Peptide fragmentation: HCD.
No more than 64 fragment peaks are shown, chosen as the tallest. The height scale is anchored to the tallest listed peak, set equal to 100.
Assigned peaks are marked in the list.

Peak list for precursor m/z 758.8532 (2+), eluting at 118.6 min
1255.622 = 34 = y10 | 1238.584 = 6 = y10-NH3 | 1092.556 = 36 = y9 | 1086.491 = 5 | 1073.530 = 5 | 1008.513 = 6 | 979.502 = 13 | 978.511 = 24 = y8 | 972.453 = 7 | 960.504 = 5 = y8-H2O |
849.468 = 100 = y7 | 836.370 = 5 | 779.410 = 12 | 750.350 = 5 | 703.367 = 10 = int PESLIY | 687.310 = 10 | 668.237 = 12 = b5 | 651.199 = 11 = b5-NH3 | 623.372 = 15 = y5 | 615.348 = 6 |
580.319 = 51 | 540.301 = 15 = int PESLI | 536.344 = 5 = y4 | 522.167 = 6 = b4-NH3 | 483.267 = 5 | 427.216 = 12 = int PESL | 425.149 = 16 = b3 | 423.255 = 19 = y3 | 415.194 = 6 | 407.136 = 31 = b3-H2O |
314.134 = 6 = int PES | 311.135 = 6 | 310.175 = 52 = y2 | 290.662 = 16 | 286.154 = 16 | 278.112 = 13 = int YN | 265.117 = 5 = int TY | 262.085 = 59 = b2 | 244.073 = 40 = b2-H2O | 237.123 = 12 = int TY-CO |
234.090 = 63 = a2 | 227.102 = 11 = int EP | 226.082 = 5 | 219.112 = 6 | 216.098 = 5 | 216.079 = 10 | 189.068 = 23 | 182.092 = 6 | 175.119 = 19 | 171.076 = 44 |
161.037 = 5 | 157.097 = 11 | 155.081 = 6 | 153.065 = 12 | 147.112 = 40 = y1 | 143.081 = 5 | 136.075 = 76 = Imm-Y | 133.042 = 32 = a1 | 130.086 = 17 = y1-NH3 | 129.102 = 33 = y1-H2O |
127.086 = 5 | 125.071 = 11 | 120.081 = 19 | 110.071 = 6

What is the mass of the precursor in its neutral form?
The m/z less the proton mass (1.00728), all multiplied by 2, is 1515.692 Da.

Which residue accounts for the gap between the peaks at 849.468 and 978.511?
Spacing 129.043 -> glutamate (E), residue mass 129.043.

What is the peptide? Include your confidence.
C[Carbamidomethyl]TYNEPESLIYK, probability 0.99